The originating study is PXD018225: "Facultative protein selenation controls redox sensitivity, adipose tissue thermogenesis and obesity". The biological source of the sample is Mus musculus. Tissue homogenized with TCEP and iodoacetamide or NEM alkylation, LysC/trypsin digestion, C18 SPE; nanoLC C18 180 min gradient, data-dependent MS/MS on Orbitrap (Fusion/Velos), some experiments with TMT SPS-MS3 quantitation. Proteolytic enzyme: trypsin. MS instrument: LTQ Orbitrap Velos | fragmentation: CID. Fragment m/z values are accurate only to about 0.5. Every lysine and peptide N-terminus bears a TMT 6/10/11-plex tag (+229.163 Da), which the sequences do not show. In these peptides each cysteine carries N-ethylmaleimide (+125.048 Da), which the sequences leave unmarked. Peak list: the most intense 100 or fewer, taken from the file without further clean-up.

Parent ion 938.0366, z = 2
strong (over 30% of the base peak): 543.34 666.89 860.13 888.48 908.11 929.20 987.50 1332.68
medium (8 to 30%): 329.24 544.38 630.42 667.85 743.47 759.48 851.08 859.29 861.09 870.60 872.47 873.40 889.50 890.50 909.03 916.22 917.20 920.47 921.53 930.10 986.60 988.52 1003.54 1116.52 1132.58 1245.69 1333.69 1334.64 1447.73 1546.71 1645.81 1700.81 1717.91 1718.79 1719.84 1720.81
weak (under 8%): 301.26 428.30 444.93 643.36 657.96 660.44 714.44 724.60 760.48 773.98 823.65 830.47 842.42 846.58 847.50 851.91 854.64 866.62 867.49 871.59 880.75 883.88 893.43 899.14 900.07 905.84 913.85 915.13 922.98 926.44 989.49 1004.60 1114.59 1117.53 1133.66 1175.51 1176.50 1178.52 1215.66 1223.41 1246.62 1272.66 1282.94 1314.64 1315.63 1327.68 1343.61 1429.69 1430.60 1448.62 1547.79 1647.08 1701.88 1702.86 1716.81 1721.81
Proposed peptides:
1) VVDSIEDEVQKR, 99%
Mods: only the fixed ones
Molecular formula: C75[13C]8H141N19[15N]2O27
Calculated mass: 1874.0515 Da
Precursor mass error: +3.8 ppm
Neutral mass: 1874.059 Da
Ion assignments: 301.26 [a1], 329.24 [b1], 428.30 [b2], 543.34 [b3], 544.38 [b3 M+1], 630.42 [b4], 643.36 [y3-NH3], 660.44 [y3], 666.89 [y9 2+], 743.47 [b5], 759.48 [y4], 760.48 [y4 M+1], 773.98 [y11 2+], 851.08 [b11 2+], 870.60 [y5-H2O], 872.47 [b6], 873.40 [b6 M+1], 888.48 [y5], 889.50 [y5 M+1], 929.20 [p-H2O 2+], 986.60 [y6-NH3], 987.50 [b7], 988.52 [b7 M+1], 1003.54 [y6], 1004.60 [y6 M+1], 1114.59 [y7-H2O], 1116.52 [b8], 1117.53 [b8 M+1], 1132.58 [y7], 1133.66 [y7 M+1], 1215.66 [b9], 1245.69 [y8], 1246.62 [y8 M+1], 1314.64 [y9-H2O], 1332.68 [y9], 1333.69 [y9 M+1], 1343.61 [b10], 1429.69 [y10-H2O], 1447.73 [y10], 1448.62 [y10 M+1], 1546.71 [y11], 1547.79 [y11 M+1], 1700.81 [b11], 1701.88 [b11 M+1]